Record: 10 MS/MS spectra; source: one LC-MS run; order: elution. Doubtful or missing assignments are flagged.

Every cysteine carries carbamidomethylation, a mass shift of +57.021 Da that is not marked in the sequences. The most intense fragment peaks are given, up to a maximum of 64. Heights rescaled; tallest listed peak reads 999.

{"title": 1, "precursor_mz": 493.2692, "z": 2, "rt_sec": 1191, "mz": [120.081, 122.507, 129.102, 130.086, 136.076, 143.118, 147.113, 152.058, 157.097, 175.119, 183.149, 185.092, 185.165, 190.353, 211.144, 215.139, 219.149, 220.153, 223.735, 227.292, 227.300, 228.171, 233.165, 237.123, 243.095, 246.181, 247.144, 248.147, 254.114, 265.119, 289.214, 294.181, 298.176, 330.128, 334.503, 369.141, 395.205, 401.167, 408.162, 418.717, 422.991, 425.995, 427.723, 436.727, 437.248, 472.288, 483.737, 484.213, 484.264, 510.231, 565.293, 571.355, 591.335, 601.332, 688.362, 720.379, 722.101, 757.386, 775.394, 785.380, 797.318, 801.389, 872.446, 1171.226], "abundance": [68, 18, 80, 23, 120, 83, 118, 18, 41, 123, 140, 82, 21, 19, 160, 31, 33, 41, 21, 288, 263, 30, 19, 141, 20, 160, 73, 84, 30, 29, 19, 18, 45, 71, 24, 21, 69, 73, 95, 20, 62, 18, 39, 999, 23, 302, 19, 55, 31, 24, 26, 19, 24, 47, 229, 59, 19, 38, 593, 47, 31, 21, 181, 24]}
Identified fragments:
  175.119 y1
  472.288 y4
  601.332 y5
  688.362 y6
  775.394 y7
  872.446 y8
  436.727 y8++
  211.144 b2
  298.176 b3
  757.386 y7-H2O
  427.723 y8-H2O++
  183.149 a2
  484.264 precursor-H2O++
  157.097 PS-CO internal
  185.092 PS internal
  401.167 PSSE internal
Candidates, best first: {"LPSSEPLSR": "99%"}
Elemental formula: C42H72N12O15
Matched intensity: 54%
Backbone bonds with an ion: 6 of 8
Protein: Sarcospan (SSPN, Q14714)
Order taken from the database: P6-S8

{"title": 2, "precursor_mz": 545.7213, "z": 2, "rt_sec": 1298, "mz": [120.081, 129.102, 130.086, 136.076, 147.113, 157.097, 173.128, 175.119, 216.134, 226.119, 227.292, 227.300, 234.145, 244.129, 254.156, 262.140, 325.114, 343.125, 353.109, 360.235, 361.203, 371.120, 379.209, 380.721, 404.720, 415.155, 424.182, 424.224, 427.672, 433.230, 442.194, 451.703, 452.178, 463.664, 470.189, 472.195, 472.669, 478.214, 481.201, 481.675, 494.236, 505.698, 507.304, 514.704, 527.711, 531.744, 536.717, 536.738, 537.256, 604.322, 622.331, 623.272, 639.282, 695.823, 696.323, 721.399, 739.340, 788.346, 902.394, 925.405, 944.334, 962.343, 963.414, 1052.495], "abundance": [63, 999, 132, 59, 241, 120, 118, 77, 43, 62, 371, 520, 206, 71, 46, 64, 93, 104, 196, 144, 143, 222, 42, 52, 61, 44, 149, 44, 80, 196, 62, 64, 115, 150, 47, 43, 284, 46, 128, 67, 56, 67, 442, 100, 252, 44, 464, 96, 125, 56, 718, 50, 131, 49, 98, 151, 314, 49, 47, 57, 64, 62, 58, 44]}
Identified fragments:
  147.113 y1
  262.140 y2
  962.343 y7
  481.675 y7++
  415.155 b6++
  944.334 b7
  472.669 b7++
  129.102 y1-H2O
  130.086 y1-NH3
  244.129 y2-H2O
  463.664 b7-H2O++
  536.717 precursor-H2O++
  120.081 imm. F
Candidates, best first: {"KMFCDM(+15.99)DK": "50%", "KM(+15.99)FCDMDK": "40%"}
The site of the modification is ambiguous.

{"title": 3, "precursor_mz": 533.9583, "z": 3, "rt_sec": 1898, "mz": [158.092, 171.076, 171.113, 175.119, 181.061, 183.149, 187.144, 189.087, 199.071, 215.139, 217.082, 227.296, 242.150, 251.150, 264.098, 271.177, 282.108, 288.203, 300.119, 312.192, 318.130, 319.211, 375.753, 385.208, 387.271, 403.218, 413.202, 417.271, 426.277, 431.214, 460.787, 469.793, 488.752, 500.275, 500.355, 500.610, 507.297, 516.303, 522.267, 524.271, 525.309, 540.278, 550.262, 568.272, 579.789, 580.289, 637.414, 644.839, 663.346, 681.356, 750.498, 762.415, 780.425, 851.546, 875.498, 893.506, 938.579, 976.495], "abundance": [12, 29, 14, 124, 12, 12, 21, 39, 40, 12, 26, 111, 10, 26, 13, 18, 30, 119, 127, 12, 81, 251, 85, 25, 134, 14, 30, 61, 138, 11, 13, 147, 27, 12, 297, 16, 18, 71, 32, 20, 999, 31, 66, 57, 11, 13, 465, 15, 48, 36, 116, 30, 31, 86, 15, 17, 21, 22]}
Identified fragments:
  175.119 y1
  288.203 y2
  976.495 y9
  488.752 y9++
  524.271 y10++
  644.839 y12++
  500.275 y14+++
  312.192 b3
  158.092 y1-NH3
  271.177 y2-NH3
  579.789 y11-NH3++
  171.113 a2
  500.610 y14+++ isotope
  580.289 y11-NH3++ isotope
Candidates, best first: {"TPLLQAPGGPHQDLR": "90%"}
Elemental formula: C70H114N22O21
Matched intensity: 10%
Backbone bonds with an ion: 6 of 14
Protein: V-type proton ATPase 116 kDa subunit a 3 (TCIRG1, Q13488)
Order taken from the database: P2-L3, L4-Q5, P7-D13

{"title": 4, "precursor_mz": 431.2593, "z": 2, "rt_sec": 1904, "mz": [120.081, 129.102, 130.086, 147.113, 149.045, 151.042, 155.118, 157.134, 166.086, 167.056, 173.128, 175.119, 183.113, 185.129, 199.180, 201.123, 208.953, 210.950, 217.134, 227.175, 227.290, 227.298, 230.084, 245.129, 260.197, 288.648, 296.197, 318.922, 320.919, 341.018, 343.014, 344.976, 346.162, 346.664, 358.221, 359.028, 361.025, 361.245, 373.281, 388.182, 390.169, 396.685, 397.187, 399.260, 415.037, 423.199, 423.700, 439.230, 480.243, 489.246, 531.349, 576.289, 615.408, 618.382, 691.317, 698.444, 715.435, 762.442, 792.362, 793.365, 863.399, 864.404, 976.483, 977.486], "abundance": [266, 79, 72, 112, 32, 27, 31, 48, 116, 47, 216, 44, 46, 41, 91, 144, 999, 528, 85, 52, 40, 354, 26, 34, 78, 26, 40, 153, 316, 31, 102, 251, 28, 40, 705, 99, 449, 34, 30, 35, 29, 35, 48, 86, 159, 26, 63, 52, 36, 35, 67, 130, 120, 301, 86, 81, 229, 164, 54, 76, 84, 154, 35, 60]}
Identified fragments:
  147.113 y1
  260.197 y2
  373.281 y3
  615.408 y5
  762.442 y6
  129.102 y1-H2O
  130.086 y1-NH3
  698.444 y6-CH4SO
  183.113 b2-CH4SO
  399.260 precursor-CH4SO++
Candidates, best first: {"VM(+15.99)ELLLK": "90%"}
Elemental formula: C39H72N8O11S
Matched intensity: 11%
Backbone bonds with an ion: 5 of 6
Order taken from the database: E3-L4

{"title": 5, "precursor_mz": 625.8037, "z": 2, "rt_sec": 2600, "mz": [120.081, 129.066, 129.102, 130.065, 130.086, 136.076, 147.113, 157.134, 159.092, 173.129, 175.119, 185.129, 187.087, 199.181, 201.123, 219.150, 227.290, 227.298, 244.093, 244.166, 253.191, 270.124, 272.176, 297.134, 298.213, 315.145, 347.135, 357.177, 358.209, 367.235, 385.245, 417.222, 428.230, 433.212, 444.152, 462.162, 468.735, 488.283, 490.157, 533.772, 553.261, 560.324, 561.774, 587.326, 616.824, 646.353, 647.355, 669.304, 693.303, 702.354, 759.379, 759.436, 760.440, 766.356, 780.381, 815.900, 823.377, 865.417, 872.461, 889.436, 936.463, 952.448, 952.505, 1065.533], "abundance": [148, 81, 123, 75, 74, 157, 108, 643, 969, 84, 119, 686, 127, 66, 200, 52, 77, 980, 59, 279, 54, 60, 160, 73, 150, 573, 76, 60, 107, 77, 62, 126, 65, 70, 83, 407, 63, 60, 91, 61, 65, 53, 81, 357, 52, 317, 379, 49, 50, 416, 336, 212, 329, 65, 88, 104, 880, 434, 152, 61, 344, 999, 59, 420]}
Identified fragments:
  147.113 y1
  244.166 y2
  358.209 y3
  766.356 y6
  823.377 y7
  936.463 y8
  468.735 y8++
  561.774 y9++
  129.066 b2
  315.145 b3
  428.230 b4
  129.102 y1-H2O
  130.086 y1-NH3
  759.379 y7-CH4SO
  872.461 y8-CH4SO
  553.261 y9-NH3++
  297.134 b3-H2O
  120.081 imm. F
  159.092 imm. W
Candidates, best first: {"GAWLGM(+15.99)NFNPK": "99%"}
Elemental formula: C57H83N15O15S
Matched intensity: 33%
Backbone bonds with an ion: 7 of 10
Protein: C-type mannose receptor 2 (MRC2, Q9UBG0)
Order taken from the database: G1-A2, M6-F8
Further peaks fit a co-eluting peptide: ALLSYDGLNQR, charge 2, m/z 625.33; its peaks: y1 175.119, b2 185.129, b3 298.213, b4 385.245, y3 417.222, y5 587.326, y6 702.354, y7 865.417, y8 952.448, y9 1065.533

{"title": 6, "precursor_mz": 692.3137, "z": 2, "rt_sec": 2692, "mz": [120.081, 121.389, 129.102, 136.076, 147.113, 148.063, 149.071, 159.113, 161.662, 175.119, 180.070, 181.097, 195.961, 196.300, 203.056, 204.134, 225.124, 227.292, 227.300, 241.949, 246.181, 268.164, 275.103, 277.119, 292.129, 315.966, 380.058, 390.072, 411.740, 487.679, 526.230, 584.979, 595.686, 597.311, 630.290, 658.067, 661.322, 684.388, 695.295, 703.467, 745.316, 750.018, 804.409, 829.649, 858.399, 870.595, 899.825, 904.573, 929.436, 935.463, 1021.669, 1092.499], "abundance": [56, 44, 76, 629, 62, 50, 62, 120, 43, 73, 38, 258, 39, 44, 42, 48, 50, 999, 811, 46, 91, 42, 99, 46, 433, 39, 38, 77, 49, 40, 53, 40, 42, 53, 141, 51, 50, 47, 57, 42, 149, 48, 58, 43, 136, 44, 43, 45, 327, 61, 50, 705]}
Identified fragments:
  175.119 y1
  630.290 y4
  745.316 y5
  858.399 y6
  929.436 y7
  1092.499 y8
  292.129 b2
  526.230 b4
  275.103 b2-NH3
  136.076 imm. Y
Candidates, best first: {"YQYAIDEYYR": "99%"}
Elemental formula: C65H86N14O20
Matched intensity: 40%
Backbone bonds with an ion: 6 of 9
Protein: Protein FAM177A1 (FAM177A1, Q8N128)
Order taken from the database: Y1-Q2, E7-Y9

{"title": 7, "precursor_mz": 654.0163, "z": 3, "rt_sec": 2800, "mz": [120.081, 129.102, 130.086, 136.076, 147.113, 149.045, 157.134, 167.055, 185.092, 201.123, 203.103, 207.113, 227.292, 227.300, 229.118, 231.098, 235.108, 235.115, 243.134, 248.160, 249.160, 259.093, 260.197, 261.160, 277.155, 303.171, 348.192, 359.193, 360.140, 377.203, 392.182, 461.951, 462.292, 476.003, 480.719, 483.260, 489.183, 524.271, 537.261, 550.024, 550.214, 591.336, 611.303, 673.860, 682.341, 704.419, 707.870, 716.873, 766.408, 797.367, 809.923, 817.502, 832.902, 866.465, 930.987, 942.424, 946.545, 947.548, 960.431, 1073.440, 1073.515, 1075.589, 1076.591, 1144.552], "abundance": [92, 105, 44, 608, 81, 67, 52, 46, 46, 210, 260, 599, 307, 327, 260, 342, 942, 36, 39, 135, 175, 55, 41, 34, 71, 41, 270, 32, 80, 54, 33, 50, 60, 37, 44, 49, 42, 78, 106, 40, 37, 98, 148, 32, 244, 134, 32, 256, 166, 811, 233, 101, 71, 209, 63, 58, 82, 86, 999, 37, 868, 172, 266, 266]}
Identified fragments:
  147.113 y1
  716.873 y13++
  766.408 y14++
  809.923 y15++
  866.465 y16++
  930.987 y17++
  229.118 b2
  129.102 y1-H2O
  130.086 y1-NH3
  707.870 y13-H2O++
  201.123 a2
Candidates, best first: {"VELSVSGQNLLDRDVTSK": "90%"}
Elemental formula: C82H142N24O31
Matched intensity: 14%
Backbone bonds with an ion: 6 of 17
Protein: Copine-2 (CPNE2, Q96FN4)
Order taken from the database: S6-S17
Further peaks fit a co-eluting peptide: YALYDASFETK, charge 2, m/z 654.31; its peaks: b2 235.108, y2 248.160, b3 348.192, y3 377.203, y4 524.271, y5 611.303, y6 682.341, y7 797.367, y8 960.431, y9 1073.515, y10 1144.552

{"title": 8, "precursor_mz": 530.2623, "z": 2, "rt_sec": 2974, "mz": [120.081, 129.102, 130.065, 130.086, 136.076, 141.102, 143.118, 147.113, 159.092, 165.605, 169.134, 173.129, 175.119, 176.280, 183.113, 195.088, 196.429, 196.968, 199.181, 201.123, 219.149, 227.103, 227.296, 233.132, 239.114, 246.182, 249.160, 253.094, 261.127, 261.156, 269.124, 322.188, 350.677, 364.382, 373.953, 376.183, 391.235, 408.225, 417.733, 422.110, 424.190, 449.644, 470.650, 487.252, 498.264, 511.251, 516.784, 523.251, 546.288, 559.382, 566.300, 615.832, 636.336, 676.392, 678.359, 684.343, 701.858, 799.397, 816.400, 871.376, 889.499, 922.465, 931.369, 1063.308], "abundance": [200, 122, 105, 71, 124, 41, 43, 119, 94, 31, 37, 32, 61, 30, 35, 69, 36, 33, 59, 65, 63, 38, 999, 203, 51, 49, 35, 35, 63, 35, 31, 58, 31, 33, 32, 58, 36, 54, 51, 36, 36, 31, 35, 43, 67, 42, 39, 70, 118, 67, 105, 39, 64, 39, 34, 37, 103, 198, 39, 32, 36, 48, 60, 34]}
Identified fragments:
  147.113 y1
  261.156 y3
  408.225 y4
  523.251 y5
  636.336 y6
  799.397 y7
  261.127 b2
  424.190 b3
  129.102 y1-H2O
  130.086 y1-NH3
  233.132 a2
  498.264 precursor-CH4SO++
  120.081 imm. F
  136.076 imm. Y
Candidates, best first: {"M(+15.99)LYLDFGGK": "99%"}
Elemental formula: C49H74N10O14S
Matched intensity: 30%
Backbone bonds with an ion: 6 of 8
Protein: Beta-1-syntrophin (SNTB1, Q13884)
Order taken from the database: M1-L2

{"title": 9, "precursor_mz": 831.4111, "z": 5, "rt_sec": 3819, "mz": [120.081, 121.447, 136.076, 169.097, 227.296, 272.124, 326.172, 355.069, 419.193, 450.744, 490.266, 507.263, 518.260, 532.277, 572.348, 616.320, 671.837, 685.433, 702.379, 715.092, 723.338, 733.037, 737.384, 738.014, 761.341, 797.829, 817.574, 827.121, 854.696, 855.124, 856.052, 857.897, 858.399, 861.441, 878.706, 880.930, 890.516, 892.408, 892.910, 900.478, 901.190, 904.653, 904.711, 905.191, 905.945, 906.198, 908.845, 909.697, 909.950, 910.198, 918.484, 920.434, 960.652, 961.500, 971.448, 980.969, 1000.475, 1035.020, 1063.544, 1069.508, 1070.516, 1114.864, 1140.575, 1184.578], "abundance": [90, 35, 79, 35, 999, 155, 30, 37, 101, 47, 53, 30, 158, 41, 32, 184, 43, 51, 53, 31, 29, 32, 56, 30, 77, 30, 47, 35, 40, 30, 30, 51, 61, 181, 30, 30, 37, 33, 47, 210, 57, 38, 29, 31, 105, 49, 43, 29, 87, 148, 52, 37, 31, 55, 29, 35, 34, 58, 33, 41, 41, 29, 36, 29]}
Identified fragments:
  702.379 y6
  900.478 y8
  450.744 y8++
  1063.544 y9
  532.277 y9++
  616.320 y11++
  737.384 y13++
  861.441 y15++
  961.500 y17++
  1035.020 y18++
  733.037 y19+++
  1184.578 y21++
  272.124 b3
  419.193 b4
  518.260 b5
  723.338 b13++
  671.837 y12-H2O++
  490.266 a5
  120.081 imm. F
  136.076 imm. Y
Candidates, best first: {"GDVFVPM(+15.99)ESRPDVVLQGNQM(+15.99)SITFLEPAYPTPGHVHR": "90%"}
Elemental formula: C184H282N50O56S2
Matched intensity: 37%
Backbone bonds with an ion: 14 of 36
Protein: Laminin subunit alpha-5 (LAMA5, O15230)
Order taken from the database: G1-V3, P6-V13, V14-Q16, G17-N18, S21-I22, T23-F24, L25-E26, P27-A28, P30-T31, P32-R37

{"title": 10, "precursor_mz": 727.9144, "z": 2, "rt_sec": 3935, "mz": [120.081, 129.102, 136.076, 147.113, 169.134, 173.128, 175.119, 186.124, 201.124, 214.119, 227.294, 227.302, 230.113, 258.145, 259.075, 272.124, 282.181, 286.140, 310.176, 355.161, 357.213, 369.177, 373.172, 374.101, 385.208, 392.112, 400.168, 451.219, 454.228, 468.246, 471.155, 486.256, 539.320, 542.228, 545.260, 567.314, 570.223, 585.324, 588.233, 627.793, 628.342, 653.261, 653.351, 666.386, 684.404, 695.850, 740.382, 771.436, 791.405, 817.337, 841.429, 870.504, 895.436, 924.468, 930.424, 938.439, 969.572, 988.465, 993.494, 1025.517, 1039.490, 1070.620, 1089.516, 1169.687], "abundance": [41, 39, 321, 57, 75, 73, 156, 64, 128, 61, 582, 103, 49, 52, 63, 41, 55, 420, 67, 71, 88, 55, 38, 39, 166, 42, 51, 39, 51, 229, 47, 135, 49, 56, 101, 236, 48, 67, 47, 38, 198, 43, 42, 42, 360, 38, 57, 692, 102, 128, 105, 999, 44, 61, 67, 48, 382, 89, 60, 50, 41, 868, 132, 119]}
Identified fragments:
  175.119 y1
  870.504 y8
  969.572 y9
  1070.620 y10
  1169.687 y11
  286.140 b3
  385.208 b4
  486.256 b5
  585.324 b6
  468.246 b5-H2O
  567.314 b6-H2O
  666.386 b7-H2O
  258.145 a3
  357.213 a4
  173.128 VT-CO internal
  201.124 VT internal
  282.181 PAL internal
Candidates, best first: {"GDIVTVVSPALLDR": "99%"}
Elemental formula: C64H111N17O21
Matched intensity: 47%
Backbone bonds with an ion: 5 of 13
Protein: Cadherin-13 (CDH13, P55290)
Order taken from the database: G1-I3, V7-D13

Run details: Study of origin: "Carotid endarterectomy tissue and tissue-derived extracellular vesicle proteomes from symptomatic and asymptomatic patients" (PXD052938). Organism: Homo sapiens. Carotid endarterectomy specimens from symptomatic and asymptomatic patients were dissected into the maximally diseased plaque zone and adjacent marginal zones. Extracellular vesicles were isolated from each region and profiled by label-free proteomics alongside a subset of intact tissues. The aim is to see how the plaque vesicle proteome differs by symptom status and tissue region. Enzyme used for proteolysis: trypsin. Tandem mass spectra were obtained on Orbitrap Exploris 480 by means of HCD fragmentation.